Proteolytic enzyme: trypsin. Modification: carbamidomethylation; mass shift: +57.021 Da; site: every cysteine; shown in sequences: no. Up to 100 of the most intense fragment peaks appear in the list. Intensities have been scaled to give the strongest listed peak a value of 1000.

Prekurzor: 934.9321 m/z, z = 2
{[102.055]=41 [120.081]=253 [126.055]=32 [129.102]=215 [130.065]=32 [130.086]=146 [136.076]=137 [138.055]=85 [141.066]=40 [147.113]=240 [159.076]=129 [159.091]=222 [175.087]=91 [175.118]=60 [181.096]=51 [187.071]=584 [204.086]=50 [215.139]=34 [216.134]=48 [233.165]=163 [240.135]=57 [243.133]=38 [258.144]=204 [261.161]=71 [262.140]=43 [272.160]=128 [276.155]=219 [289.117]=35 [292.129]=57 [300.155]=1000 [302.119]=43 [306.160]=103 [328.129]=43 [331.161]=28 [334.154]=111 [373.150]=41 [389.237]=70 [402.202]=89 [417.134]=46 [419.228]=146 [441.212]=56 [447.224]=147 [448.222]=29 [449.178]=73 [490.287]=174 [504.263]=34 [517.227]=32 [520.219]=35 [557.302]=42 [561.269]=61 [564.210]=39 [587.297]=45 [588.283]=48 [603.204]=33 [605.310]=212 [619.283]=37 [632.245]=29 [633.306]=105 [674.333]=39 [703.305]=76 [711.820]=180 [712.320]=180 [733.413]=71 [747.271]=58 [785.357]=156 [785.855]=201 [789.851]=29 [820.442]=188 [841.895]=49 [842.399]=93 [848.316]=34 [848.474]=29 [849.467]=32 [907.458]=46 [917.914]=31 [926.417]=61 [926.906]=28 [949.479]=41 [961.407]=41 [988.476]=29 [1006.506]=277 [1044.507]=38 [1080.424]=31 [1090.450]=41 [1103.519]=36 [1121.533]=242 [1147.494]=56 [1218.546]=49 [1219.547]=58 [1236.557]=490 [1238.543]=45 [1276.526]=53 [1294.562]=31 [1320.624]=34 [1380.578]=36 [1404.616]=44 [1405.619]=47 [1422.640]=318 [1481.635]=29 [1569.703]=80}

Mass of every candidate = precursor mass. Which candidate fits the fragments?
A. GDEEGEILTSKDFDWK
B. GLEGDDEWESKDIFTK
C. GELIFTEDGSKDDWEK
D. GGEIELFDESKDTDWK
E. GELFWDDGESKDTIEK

Candidate E: GELFWDDGESKDTIEK. Matched fragment ions of the b and y series: 2 for A, 4 for B, 7 for C, 2 for D and 21 for E.

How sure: secure, 99%
Matched peaks: 147.113 is y1, 276.155 is y2, 389.237 is y3, 490.287 is y4, 605.310 is y5, 733.413 is y6, 820.442 is y7, 949.479 is y8, 1006.506 is y9, 1121.533 is y10, 561.269 is y10^2, 1236.557 is y11, 1422.640 is y12, 711.820 is y12^2, 1569.703 is y13, 785.357 is y13^2, 841.895 is y14^2, 187.071 is b2, 300.155 is b3, 447.224 is b4, 633.306 is b5, 129.102 is y1-H2O, 130.086 is y1-NH3, 258.144 is y2-H2O, 587.297 is y5-H2O, 588.283 is y5-NH3, 1103.519 is y10-H2O, 1218.546 is y11-H2O, 1219.547 is y11-NH3, 1404.616 is y12-H2O, 1405.619 is y12-NH3, 703.305 is y12-NH3^2, 159.076 is a2, 272.160 is a3, 419.228 is a4, 926.417 is precursor-NH3^2, 215.139 is internal-TI, 216.134 is internal-SK, 233.165 is internal-LF-CO, 243.133 is internal-EL, 261.161 is internal-LF, 306.160 is internal-FW-CO, 331.161 is internal-SKD, 334.154 is internal-FW, 564.210 is internal-FWDD, 102.055 is imm. E, 120.081 is imm. F, 159.091 is imm. W, 712.320 is y12^2 iso1, 785.855 is y13^2 iso1, 842.399 is y14^2 iso1